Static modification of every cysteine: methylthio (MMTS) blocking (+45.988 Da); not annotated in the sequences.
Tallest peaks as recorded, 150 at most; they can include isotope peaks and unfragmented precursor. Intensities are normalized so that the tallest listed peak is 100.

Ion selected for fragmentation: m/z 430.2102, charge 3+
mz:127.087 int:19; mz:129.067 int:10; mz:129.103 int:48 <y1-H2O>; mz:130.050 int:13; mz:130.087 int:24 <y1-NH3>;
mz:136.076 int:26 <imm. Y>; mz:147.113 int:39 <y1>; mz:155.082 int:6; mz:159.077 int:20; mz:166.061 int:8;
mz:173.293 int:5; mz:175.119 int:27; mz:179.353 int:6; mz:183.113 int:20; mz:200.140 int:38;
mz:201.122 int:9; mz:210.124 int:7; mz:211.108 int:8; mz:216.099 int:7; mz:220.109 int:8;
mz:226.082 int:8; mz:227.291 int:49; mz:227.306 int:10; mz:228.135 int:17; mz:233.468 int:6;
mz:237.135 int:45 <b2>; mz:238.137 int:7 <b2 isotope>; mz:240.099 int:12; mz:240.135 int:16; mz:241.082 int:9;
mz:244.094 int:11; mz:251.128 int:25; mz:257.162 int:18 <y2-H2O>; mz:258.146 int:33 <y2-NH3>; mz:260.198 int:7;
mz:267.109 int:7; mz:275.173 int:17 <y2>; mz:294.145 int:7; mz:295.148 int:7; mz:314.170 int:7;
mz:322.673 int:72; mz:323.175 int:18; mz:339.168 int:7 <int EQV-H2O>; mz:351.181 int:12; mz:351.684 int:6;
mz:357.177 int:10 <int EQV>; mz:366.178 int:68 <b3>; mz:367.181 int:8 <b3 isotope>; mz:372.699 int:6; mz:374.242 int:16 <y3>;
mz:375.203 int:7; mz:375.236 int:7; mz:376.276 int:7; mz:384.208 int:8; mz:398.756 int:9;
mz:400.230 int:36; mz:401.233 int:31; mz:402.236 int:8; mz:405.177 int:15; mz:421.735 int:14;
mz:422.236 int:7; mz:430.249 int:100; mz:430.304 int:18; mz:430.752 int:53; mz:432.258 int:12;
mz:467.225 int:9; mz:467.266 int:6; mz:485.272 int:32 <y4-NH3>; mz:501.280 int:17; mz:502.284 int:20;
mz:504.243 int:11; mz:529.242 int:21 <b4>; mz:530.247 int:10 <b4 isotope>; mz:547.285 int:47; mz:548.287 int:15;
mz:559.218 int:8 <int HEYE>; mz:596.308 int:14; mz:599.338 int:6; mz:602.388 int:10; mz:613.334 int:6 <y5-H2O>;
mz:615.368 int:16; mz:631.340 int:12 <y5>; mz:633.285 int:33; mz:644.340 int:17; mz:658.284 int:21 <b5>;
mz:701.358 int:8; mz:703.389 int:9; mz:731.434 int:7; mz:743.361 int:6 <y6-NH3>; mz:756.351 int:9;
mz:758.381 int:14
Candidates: {"VHEYEEQVQK": "99%"}
Monoisotopic mass: 1287.6095 Da; Error: -0.6 ppm; Intensity explained: 30%; Order taken from the database: V1-H2, E6-Q7

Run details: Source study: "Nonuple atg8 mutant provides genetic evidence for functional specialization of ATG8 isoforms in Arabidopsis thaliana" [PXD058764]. In terms of species, the sample is from Arabidopsis thaliana. Recorded for this sample: strain: Col-0; material: seedlings, 7-day-old; extract: streptavidin pull-down of biotinylated proteins, on-bead trypsin digest. Enzymatic digestion was performed using trypsin. MS instrument: Orbitrap Exploris 480 | fragmentation: HCD.